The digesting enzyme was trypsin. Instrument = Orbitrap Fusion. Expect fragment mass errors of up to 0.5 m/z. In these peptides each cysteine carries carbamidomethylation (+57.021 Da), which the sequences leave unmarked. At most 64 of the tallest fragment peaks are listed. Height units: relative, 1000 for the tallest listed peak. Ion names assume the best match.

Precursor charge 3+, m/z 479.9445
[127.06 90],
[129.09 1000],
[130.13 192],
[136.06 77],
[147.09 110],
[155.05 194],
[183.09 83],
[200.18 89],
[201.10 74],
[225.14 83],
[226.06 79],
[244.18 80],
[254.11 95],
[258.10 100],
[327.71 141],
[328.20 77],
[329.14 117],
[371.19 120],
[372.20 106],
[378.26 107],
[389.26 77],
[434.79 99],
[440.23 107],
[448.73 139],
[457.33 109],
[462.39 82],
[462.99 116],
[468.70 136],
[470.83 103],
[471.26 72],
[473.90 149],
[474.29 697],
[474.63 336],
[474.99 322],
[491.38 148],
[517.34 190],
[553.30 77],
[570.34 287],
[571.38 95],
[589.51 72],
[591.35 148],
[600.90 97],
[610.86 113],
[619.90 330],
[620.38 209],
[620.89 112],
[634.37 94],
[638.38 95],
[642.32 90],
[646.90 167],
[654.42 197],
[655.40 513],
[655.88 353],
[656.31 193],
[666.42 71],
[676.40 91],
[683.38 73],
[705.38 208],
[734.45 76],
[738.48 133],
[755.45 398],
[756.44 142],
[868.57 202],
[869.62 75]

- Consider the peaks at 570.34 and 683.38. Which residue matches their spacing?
  Difference 113.04, in line with leucine or isoleucine (L/I) (residue mass 113.08).

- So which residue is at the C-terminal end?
  K (lysine).

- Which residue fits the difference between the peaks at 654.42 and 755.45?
  The interval measures 101.03 and matches threonine (T), residue mass 101.05.

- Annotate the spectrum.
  {"147.09": "y1", "389.26": "y3", "517.34": "y4", "654.42": "y5", "755.45": "y6", "378.26": "y6++", "868.57": "y7", "434.79": "y7++", "491.38": "y8++", "591.35": "y10++", "619.90": "y11++", "655.40": "y12++", "200.18": "b2", "328.20": "b4", "457.33": "b5", "570.34": "b6", "683.38": "b7", "589.51": "b11++", "244.18": "y2-NH3", "183.09": "b2-NH3", "440.23": "b5-NH3", "553.30": "b6-NH3", "666.42": "b7-NH3", "129.09": "y1-H2O or b3++", "371.19": "y3-H2O or y9+++", "474.29": "p-H2O+++", "571.38": "b6 iso1", "756.44": "y6 iso1", "869.62": "y7 iso1"}

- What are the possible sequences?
  KAGAEIITHKQNK [0.99]

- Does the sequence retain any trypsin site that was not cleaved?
  The enzyme failed to cut after K1 and K10, giving a count of 2.